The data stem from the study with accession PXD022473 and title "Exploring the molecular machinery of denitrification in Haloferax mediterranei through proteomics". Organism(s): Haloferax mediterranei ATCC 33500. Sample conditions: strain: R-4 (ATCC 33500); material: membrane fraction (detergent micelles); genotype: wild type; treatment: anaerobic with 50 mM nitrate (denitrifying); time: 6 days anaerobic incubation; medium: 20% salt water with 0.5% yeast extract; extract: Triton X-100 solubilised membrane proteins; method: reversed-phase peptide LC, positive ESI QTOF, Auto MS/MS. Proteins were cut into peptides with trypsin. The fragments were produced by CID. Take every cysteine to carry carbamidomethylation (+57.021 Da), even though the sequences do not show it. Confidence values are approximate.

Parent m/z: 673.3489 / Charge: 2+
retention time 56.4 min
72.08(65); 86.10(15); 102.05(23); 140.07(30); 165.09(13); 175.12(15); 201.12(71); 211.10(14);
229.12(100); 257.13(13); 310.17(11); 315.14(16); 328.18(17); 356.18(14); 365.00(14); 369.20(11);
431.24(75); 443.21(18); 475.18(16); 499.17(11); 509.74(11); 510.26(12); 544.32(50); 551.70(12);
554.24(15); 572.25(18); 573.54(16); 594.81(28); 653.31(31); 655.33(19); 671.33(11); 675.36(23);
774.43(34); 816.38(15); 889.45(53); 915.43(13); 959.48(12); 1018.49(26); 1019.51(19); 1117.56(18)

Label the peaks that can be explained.
m/z 72.08: V immonium
m/z 86.10: L/I immonium
m/z 102.05: a1
m/z 175.12: y1
m/z 201.12: a2
m/z 211.10: b2-H2O
m/z 229.12: b2
m/z 257.13: internal GQA
m/z 328.18: b3
m/z 431.24: y4
m/z 475.18: internal EDVM
m/z 509.74: y9^2
m/z 544.32: y5
m/z 554.24: b5-H2O
m/z 572.25: b5
m/z 653.31: b6-H2O
m/z 671.33: b6
m/z 675.36: y6
m/z 774.43: y7
m/z 889.45: y8
m/z 915.43: b8
m/z 1018.49: y9
m/z 1117.56: y10

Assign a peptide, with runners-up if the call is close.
{"EVVEDVMLGQAR": 0.90}

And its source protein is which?
D-beta-hydroxybutyrate dehydrogenase (bdhA, I3RBG9), residues 235 to 246.

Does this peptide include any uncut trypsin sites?
Zero missed sites.